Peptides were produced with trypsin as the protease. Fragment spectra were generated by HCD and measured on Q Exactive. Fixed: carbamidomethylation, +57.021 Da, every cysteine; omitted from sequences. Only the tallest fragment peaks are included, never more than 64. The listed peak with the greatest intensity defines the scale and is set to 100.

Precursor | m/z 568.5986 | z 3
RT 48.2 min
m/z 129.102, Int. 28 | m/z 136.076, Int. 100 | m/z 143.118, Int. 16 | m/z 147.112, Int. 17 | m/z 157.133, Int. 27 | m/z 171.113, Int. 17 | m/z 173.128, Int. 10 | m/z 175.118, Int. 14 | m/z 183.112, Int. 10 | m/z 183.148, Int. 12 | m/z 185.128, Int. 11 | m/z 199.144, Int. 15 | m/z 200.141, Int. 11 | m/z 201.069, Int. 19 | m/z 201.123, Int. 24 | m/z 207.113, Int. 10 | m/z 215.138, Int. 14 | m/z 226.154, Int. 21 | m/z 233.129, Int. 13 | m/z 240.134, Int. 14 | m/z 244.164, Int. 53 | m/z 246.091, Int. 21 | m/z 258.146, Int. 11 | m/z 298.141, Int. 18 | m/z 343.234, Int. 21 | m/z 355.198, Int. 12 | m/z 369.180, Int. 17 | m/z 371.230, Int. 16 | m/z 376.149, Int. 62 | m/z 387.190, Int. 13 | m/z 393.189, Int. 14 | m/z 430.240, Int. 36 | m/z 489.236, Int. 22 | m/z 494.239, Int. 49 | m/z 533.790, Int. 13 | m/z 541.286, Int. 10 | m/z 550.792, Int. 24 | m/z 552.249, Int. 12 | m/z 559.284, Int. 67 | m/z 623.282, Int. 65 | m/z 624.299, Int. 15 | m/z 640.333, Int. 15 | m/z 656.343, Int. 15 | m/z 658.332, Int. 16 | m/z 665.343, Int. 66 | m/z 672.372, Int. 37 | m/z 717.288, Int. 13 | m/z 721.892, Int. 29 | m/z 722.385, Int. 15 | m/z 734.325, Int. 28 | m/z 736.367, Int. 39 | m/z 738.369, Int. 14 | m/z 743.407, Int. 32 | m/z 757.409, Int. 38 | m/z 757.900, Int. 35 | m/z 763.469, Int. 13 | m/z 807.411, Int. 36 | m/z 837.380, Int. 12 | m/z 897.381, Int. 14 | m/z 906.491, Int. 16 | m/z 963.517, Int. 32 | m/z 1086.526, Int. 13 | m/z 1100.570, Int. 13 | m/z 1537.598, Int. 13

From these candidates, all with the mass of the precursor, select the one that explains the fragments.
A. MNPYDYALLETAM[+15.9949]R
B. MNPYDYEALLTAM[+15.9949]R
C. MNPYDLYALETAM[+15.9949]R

Option C, MNPYDLYALETAM[+15.9949]R.

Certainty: very high, 99%
Assignments: y1 at 175.118; y3 at 393.189; y4 at 494.239; y5 at 623.282; y6 at 736.367; b2 at 246.091; b6 at 734.325; b7 at 897.381; y4-CH4SO at 430.240; y5-CH4SO at 559.284; y6-CH4SO at 672.372; y7-CH4SO at 743.407; b6-NH3 at 717.288; int. PYD at 376.149; int. PYDL at 489.236; imm(Y) at 136.076